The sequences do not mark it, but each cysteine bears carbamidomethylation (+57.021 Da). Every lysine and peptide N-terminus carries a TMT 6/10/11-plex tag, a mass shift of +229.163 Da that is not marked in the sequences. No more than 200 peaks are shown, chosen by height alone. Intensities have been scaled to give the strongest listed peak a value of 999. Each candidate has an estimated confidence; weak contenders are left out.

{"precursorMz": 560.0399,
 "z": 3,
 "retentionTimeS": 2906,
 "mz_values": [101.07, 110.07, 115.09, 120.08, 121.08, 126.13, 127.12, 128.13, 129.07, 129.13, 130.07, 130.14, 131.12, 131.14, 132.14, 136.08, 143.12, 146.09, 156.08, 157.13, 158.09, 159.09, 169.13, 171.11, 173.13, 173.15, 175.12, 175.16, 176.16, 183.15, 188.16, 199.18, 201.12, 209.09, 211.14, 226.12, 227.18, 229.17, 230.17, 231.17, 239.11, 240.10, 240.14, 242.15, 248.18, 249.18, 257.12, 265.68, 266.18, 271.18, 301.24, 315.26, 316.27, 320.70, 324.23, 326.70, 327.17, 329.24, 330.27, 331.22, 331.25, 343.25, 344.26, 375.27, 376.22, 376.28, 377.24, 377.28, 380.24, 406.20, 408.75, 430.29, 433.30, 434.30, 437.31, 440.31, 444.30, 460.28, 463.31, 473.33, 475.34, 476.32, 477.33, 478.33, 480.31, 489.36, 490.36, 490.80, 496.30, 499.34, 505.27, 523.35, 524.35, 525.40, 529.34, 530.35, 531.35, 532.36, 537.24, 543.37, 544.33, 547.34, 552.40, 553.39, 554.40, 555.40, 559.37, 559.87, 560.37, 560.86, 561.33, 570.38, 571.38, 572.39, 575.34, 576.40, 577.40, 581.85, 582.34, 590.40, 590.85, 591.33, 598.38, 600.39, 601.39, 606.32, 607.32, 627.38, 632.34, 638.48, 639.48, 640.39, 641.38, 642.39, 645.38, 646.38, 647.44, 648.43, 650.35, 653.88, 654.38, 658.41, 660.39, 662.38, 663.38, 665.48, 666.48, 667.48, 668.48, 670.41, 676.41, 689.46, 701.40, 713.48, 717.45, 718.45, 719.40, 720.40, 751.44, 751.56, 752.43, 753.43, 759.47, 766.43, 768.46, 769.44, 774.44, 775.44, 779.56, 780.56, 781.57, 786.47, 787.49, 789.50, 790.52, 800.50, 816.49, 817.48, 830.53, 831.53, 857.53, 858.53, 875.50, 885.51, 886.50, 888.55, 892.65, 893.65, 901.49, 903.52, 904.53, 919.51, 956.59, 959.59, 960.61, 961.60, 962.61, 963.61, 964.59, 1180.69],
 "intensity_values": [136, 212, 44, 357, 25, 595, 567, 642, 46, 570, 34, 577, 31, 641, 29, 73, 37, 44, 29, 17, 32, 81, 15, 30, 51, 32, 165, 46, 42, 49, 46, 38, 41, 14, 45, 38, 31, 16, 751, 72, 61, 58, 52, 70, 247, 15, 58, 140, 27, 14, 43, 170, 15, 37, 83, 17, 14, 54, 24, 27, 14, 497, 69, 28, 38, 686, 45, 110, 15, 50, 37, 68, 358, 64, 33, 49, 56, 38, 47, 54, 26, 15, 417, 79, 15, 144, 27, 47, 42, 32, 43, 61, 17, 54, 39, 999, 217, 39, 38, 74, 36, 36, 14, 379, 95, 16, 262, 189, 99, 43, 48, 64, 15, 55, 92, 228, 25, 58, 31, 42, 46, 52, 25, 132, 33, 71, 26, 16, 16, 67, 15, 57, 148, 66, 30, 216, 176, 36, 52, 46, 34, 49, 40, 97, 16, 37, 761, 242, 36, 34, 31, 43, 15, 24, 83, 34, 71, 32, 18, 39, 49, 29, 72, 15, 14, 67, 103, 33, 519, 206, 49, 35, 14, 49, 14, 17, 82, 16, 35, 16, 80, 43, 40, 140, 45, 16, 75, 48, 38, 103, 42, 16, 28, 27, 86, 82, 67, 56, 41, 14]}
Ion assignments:
376.28: y1 +K
433.30: y2 +G
530.35: y3 +P
265.68: y3++
658.41: y4 +Q
786.47: y5 +Q
343.25: b1 +I
440.31: b2 +P
553.39: b3 +I
666.48: b4 +L
779.56: b5 +L
892.65: b6 +I
641.38: y4-NH3
769.44: y5-NH3
315.26: a1
525.40: a3
638.48: a4
751.56: a5
183.15: internal-PI-CO
199.18: internal-IL-CO
211.14: internal-PI
226.12: internal-QP
227.18: internal-IL
242.15: internal-IQ
257.12: internal-QQ
324.23: internal-PIL
437.31: internal-PILL
101.07: Imm-Q
230.17: cleaved tag
126.13: tag reporter
127.12: tag reporter
128.13: tag reporter
129.13: tag reporter
130.14: tag reporter
131.14: tag reporter
132.14: tag reporter 13C
231.17: cleaved tag 13C
266.18: y3++ 13C
316.27: a1 13C
344.26: b1 13C
377.28: y1 13C
434.30: y2 13C
531.35: y3 13C
532.36: y3 13C2
554.40: b3 13C
555.40: b3 13C2
639.48: a4 13C
642.39: y4-NH3 13C
667.48: b4 13C
668.48: b4 13C2
780.56: b5 13C
781.57: b5 13C2
893.65: b6 13C
Peptide call: IPILLIQQPGK
Posterior probability: 99%
Next best: -
Precursor error: +1.2 ppm; Intensity explained: 58%; Backbone bonds with an ion: 10 of 10; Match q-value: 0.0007; Protein's organism: Homo sapiens; Residues the ladder does not order: none

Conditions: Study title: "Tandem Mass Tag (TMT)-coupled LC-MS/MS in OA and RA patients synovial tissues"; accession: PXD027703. Biological source: Homo sapiens. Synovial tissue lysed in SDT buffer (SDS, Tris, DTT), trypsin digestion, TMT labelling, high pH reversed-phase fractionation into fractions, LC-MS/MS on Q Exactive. Sample conditions: run type: fraction series; material: synovial tissue; mixed groups: rheumatoid arthritis pools and osteoarthritis pools; extract: high pH reversed-phase peptide fraction. Digestion enzyme: trypsin. Data were collected with HCD fragmentation on Q Exactive.